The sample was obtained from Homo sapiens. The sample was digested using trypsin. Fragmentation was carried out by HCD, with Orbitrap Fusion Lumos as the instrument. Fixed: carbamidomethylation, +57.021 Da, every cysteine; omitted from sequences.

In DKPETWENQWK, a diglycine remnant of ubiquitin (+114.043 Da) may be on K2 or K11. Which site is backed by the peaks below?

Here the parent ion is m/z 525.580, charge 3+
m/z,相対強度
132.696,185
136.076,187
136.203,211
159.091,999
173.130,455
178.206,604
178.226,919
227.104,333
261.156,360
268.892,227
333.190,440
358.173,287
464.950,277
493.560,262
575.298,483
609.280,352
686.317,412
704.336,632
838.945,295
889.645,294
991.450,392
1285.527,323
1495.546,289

Site assignment: K2 (DK[+114.0429]PETWENQWK). On the basis of y2 at 333.190, y5 at 704.336 and y7 at 991.450, the site that fits is K2, not K11.

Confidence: 0.99
Peaks accounted for: immonium W = 159.091; internal-PE = 227.104; y2 = 333.190; b2 = 358.173; y4 = 575.298; y9 2+ = 609.280; y5-H2O = 686.317; y5 = 704.336; y7 = 991.450